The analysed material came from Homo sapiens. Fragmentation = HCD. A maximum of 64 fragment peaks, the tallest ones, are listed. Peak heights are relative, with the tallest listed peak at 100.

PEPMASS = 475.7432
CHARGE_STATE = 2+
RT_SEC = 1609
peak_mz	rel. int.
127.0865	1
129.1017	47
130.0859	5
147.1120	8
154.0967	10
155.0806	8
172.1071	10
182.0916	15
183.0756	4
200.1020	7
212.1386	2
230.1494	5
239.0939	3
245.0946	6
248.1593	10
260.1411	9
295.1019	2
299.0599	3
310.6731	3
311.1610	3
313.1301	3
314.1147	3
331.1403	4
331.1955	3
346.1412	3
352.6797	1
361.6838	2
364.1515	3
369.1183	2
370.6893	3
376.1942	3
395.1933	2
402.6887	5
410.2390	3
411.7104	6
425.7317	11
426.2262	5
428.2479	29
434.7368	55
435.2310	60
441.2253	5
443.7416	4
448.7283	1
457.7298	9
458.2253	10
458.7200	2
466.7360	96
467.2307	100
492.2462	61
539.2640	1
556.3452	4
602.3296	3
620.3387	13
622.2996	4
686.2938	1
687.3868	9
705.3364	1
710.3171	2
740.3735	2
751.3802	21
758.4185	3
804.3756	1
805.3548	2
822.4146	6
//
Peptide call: QAMKPM[Oxidation]TK - 0.99
Elemental formula: C39H71N11O12S2 | Bonds covered: 7 of 7 | Protein match: ADP-ribosylation factor-like protein 6-interacting protein 4 (ARL6IP4, Q66PJ3) | Order not fixed by the main ion series: none
Annotated peaks:
m/z 129.1017: y(1)-H2O
m/z 130.0859: y(1)-NH3
m/z 147.1120: y(1)
m/z 172.1071: a(2)
m/z 182.0916: b(2)-H2O
m/z 183.0756: b(2)-NH3
m/z 200.1020: b(2)
m/z 230.1494: y(2)-H2O
m/z 245.0946: internal PM[Oxidation]
m/z 248.1593: y(2)
m/z 260.1411: internal MK
m/z 310.6731: y(5)^2
m/z 313.1301: b(3)-H2O
m/z 314.1147: b(3)-NH3
m/z 331.1403: b(3)
m/z 331.1955: y(3)-CH4SO
m/z 346.1412: internal PM[Oxidation]T
m/z 376.1942: y(6)^2
m/z 395.1933: y(3)
m/z 402.6887: b(7)^2
m/z 411.7104: y(7)^2
m/z 428.2479: y(4)-CH4SO
m/z 441.2253: b(4)-H2O
m/z 443.7416: precursor-CH4SO^2
m/z 466.7360: precursor-H2O^2
m/z 467.2307: precursor-NH3^2
m/z 492.2462: y(4)
m/z 539.2640: b(5)-NH3
m/z 556.3452: y(5)-CH4SO
m/z 602.3296: y(5)-H2O
m/z 620.3387: y(5)
m/z 686.2938: b(6)-NH3
m/z 687.3868: y(6)-CH4SO
m/z 740.3735: b(7)-CH4SO
m/z 751.3802: y(6)
m/z 758.4185: y(7)-CH4SO
m/z 804.3756: b(7)
m/z 822.4146: y(7)